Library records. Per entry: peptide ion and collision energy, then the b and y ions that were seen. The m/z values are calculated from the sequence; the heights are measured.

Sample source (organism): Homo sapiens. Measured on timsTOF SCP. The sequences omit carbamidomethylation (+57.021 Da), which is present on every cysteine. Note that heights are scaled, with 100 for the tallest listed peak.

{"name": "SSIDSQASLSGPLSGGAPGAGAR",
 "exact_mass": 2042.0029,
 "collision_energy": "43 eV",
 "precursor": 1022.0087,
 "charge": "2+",
 "peaks": [[528.289, 100, "y6"], [618.273, 28, "b6"], [656.347, 48, "y8"], [689.310, 44, "b7"], [776.342, 8, "b8"], [1010.538, 67, "y12"], [1067.559, 38, "y13"]]}

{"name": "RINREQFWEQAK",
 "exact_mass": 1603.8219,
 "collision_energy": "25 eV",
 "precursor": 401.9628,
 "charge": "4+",
 "peaks": [[335.193, 100, "b5^2"], [346.208, 21, "y3"], [384.235, 45, "b3"], [399.222, 92, "b6^2"], [472.757, 46, "b7^2"], [475.251, 38, "y4"], [565.796, 34, "b8^2"], [630.318, 46, "b9^2"], [661.330, 23, "y5"], [669.379, 18, "b5"]]}

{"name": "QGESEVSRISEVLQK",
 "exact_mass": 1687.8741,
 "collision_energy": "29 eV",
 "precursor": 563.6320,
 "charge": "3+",
 "peaks": [[388.255, 52, "y3"], [486.795, 12, "y8^2"], [487.324, 35, "y4"], [530.311, 92, "y9^2"], [579.846, 65, "y10^2"], [601.786, 78, "b11^2"], [616.366, 45, "y5"], [644.367, 75, "y11^2"], [651.320, 28, "b12^2"], [687.883, 58, "y12^2"], [703.398, 46, "y6"], [771.892, 100, "b14^2"], [780.915, 36, "y14^2"], [816.483, 40, "y7"]]}

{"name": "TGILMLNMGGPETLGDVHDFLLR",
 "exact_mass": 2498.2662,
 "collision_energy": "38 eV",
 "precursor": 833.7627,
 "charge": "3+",
 "peaks": [[272.160, 57, "b3"], [629.369, 100, "b6"], [663.382, 66, "y5"], [800.441, 66, "y6"], [813.418, 74, "y15^2"], [878.938, 91, "y16^2"], [992.501, 75, "y18^2"], [1014.537, 64, "y8"], [1071.558, 36, "y9"], [1184.642, 18, "y10"]]}

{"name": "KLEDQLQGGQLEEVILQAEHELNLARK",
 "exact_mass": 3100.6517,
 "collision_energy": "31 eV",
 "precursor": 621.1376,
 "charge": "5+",
 "peaks": [[456.743, 35, "b8^2"], [486.256, 23, "b4"], [487.335, 49, "y4"], [590.825, 32, "y10^2"], [601.378, 30, "y5"], [614.314, 40, "b5"], [654.855, 59, "y11^2"], [711.397, 43, "y12^2"], [714.462, 38, "y6"], [727.398, 42, "b6"], [767.939, 100, "y13^2"], [817.473, 60, "y14^2"], [843.505, 36, "y7"], [855.457, 16, "b7"], [881.994, 39, "y15^2"], [912.479, 47, "b8"], [946.515, 57, "y16^2"], [980.564, 45, "y8"], [1097.559, 23, "b10"], [1109.606, 27, "y9"]]}

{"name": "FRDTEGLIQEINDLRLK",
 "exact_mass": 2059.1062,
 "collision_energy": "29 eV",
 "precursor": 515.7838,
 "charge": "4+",
 "peaks": [[416.298, 51, "y3"], [419.204, 69, "b3"], [500.793, 73, "y8^2"], [520.251, 55, "b4"], [529.382, 49, "y4"], [564.822, 49, "y9^2"], [621.364, 62, "y10^2"], [644.409, 55, "y5"], [649.294, 46, "b5"], [706.315, 100, "b6"], [758.452, 34, "y6"], [819.400, 60, "b7"], [871.536, 34, "y7"], [1000.579, 32, "y8"], [1128.637, 33, "y9"]]}

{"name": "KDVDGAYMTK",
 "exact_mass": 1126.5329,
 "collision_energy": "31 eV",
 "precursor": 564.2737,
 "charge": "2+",
 "peaks": [[248.160, 39, "y2"], [343.198, 57, "b3"], [379.201, 100, "y3"], [458.225, 42, "b4"], [515.246, 59, "b5"], [542.264, 48, "y4"], [586.283, 46, "b6"], [613.301, 51, "y5"], [670.323, 89, "y6"], [749.346, 51, "b7"], [785.350, 45, "y7"], [880.387, 57, "b8"], [884.418, 85, "y8"], [981.435, 32, "b9"], [999.445, 54, "y9"]]}

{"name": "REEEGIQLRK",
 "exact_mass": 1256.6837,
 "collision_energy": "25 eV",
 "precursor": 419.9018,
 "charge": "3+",
 "peaks": [[272.682, 51, "y4^2"], [303.214, 44, "y2"], [329.224, 25, "y5^2"], [357.735, 81, "y6^2"], [415.194, 92, "b3"], [416.298, 39, "y3"], [544.236, 52, "b4"], [544.357, 63, "y4"], [556.296, 81, "b9^2"], [601.258, 100, "b5"], [657.441, 37, "y5"], [714.342, 31, "b6"], [714.462, 40, "y6"], [842.400, 35, "b7"], [843.505, 30, "y7"]]}

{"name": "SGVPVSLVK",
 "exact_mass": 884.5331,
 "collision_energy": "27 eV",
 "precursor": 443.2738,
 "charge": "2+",
 "peaks": [[244.129, 22, "b3"], [359.265, 25, "y3"], [440.250, 12, "b5"], [446.297, 43, "y4"], [545.366, 30, "y5"], [642.419, 100, "y6"], [741.487, 26, "y7"], [798.508, 32, "y8"]]}

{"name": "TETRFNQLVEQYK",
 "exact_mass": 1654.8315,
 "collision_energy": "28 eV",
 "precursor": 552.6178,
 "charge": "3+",
 "peaks": [[310.176, 47, "y2"], [375.182, 41, "b6^2"], [390.219, 47, "y6^2"], [438.235, 49, "y3"], [439.212, 67, "b7^2"], [454.248, 38, "y7^2"], [488.246, 44, "b4"], [495.754, 39, "b8^2"], [567.277, 40, "y4"], [584.803, 9, "y9^2"], [609.809, 47, "b10^2"], [635.315, 30, "b5"], [666.346, 93, "y5"], [713.378, 100, "y11^2"], [749.358, 20, "b6"], [777.899, 44, "y12^2"], [779.430, 34, "y6"], [877.416, 31, "b7"], [907.488, 38, "y7"], [990.500, 16, "b8"], [1021.531, 20, "y8"]]}

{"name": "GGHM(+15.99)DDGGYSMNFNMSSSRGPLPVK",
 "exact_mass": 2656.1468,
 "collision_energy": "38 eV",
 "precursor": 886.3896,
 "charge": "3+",
 "peaks": [[343.234, 90, "y3"], [399.145, 93, "b4"], [610.392, 40, "y6"], [629.198, 62, "b6"], [750.269, 53, "b14^2"], [859.306, 35, "b16^2"], [1014.985, 37, "y19^2"], [1130.012, 100, "y21^2"], [1157.967, 95, "b22^2"]]}

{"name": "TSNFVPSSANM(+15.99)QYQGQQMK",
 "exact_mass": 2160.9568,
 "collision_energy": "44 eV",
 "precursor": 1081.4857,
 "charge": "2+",
 "peaks": [[450.198, 86, "b4"], [549.267, 100, "b5"], [591.292, 48, "y5"], [719.350, 57, "y6"], [882.414, 70, "y7"], [891.421, 19, "b9"], [1613.705, 79, "y14"]]}

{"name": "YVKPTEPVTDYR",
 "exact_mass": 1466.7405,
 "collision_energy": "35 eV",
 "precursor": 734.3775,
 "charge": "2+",
 "peaks": [[263.139, 60, "b2"], [391.234, 70, "b3"], [718.377, 100, "b6"], [750.378, 43, "y6"], [980.468, 59, "y8"], [1077.521, 80, "y9"], [1130.573, 16, "b10"]]}

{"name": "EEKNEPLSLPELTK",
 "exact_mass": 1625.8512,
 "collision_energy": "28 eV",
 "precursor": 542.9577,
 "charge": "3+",
 "peaks": [[294.174, 100, "y5^2"], [587.340, 20, "y5"], [690.356, 43, "b12^2"], [700.424, 33, "y6"], [787.456, 31, "y7"], [927.442, 42, "b8"]]}